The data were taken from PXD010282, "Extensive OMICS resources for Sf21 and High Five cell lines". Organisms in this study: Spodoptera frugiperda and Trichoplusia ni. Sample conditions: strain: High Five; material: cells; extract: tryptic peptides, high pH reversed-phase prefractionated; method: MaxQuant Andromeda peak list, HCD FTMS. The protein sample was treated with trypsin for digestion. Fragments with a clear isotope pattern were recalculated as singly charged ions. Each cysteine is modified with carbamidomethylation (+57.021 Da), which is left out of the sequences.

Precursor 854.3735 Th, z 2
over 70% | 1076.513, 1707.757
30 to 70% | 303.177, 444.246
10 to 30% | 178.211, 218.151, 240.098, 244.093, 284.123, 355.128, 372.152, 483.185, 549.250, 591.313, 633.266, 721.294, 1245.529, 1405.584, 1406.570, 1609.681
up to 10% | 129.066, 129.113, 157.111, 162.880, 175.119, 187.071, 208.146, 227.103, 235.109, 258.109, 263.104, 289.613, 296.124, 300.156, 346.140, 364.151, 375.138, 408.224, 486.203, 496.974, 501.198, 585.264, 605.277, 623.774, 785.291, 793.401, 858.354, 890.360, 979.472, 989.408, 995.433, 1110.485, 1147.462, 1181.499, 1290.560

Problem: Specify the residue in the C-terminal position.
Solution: K = lysine.

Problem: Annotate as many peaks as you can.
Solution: y2 +AK at 218.15, y4 +PE at 444.25, y5 +F at 591.31, y7 +MA at 793.40, y9 +GE at 979.47, y10 +P at 1076.51, b2 +EQ at 258.11, b4 +DQ at 501.20, b2-H2O at 240.10, b3-H2O at 355.13, b4-H2O at 483.19, internal-PGE at 284.12, internal-QDQ at 372.15, internal-DQM at 375.14, internal-PGEMA at 486.20

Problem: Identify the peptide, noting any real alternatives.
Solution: EQDQMPGEMAFPEAK
Estimated confidence: near certain, 99%